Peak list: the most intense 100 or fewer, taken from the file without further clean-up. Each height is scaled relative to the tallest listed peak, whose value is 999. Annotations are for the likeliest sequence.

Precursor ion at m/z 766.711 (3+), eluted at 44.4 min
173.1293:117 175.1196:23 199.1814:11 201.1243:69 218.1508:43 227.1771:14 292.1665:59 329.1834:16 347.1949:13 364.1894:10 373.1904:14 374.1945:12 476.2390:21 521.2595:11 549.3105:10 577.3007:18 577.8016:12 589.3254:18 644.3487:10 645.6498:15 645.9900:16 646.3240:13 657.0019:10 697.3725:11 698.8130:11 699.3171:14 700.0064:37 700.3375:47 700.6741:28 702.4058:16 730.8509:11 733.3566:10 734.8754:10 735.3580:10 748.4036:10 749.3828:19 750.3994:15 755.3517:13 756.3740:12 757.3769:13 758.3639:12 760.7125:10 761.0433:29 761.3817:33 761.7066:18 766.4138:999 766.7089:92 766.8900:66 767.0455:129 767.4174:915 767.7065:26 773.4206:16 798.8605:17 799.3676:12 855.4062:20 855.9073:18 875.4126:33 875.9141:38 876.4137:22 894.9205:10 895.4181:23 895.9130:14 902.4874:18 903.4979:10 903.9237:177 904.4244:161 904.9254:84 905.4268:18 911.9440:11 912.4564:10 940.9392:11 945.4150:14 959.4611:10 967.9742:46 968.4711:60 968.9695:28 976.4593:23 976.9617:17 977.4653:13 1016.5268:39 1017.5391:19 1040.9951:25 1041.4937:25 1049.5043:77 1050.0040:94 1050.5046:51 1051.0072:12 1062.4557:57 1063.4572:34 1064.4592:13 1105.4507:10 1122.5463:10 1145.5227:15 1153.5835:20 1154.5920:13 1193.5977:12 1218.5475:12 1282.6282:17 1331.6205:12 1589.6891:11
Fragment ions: 218.15 y2 +AK, 347.19 y3 +E, 476.24 y4 +E, 589.33 y5 +L, 702.41 y6 +L, 902.49 y8 +EA, 1016.53 y9 +N, 1153.58 y10 +H, 577.30 y10(2+), 1282.63 y11 +E, 875.41 y15(2+), 903.92 y16(2+) +G, 967.97 y17(2+) +K, 645.65 y17(3+), 1049.50 y18(2+) +Y, 700.01 y18(3+), 201.12 b2 +TV, 364.19 b3 +Y, 549.31 b5 +KG, 1145.52 b10, 698.81 b12(2+) +HN, 798.86 b14(2+) +EA, 855.41 b15(2+) +L, 911.94 b16(2+) +L, 976.46 b17(2+) +E, 1041.00 b18(2+) +E, 329.18 y3-H2O, 894.92 y16-H2O(2+), 895.42 y16-NH3(2+), 959.46 y17-NH3(2+), 173.13 a2, 760.71 parent-H2O(3+), 761.04 parent-NH3(3+), 766.71 parent(3+), 199.18 int LL-CO, 227.18 int LL, 292.17 int YK, 577.80 y10(2+) isotope, 645.99 y17(3+) isotope, 646.32 y17(3+) 2nd isotope, 699.32 b12(2+) isotope, 700.34 y18(3+) isotope, 700.67 y18(3+) 2nd isotope, 761.38 parent-NH3(3+) isotope, 767.05 parent(3+) isotope, 799.37 b14(2+) isotope, 855.91 b15(2+) isotope, 875.91 y15(2+) isotope, 876.41 y15(2+) 2nd isotope, 895.91 y16-NH3(2+) isotope, 903.50 y8 isotope, 904.42 y16(2+) isotope, 904.93 y16(2+) 2nd isotope, 905.43 y16(2+) 3rd isotope, 968.47 y17(2+) isotope, 968.97 y17(2+) 2nd isotope, 976.96 b17(2+) isotope, 977.47 b17(2+) 2nd isotope, 1017.54 y9 isotope, 1041.49 b18(2+) isotope, 1050.00 y18(2+) isotope, 1050.50 y18(2+) 2nd isotope, 1051.01 y18(2+) 3rd isotope, 1154.59 y10 isotope
Possible peptides:
  TVYKGPN[-17.0265]C[+57.0215]IEHNEALLEEAK	0.70

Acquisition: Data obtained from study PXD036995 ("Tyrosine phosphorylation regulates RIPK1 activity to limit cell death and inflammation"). Sample origin: Homo sapiens. The sample: strain: HEK293T; material: cells; genotype: overexpression of Flag-tagged human RIPK1; treatment: anti-Flag pull-down of Flag-RIPK1; extract: anti-Flag immunoprecipitate, in-gel tryptic digest. The enzyme used for digestion was trypsin. The measurements used Orbitrap Fusion as the mass spectrometer and HCD for fragmentation.